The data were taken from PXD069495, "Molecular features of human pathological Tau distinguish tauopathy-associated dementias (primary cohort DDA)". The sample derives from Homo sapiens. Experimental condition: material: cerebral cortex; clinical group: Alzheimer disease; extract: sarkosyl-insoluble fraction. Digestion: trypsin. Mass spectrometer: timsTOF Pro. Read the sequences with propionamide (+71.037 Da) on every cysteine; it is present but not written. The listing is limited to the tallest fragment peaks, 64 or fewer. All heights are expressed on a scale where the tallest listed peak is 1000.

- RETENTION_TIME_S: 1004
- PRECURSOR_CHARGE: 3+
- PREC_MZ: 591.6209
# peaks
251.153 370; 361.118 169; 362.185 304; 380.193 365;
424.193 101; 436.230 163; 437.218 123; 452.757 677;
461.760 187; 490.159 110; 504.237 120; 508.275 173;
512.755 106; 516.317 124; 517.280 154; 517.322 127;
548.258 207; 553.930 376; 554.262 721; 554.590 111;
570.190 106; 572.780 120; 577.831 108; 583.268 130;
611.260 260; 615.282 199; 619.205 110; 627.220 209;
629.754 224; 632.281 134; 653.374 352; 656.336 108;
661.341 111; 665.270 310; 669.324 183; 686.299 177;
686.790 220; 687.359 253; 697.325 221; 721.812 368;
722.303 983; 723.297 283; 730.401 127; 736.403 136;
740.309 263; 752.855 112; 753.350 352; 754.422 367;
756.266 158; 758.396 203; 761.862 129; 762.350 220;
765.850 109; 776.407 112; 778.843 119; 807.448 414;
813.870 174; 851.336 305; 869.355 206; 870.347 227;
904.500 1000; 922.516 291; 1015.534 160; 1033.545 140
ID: not identified
Measured neutral mass: 1771.841 Da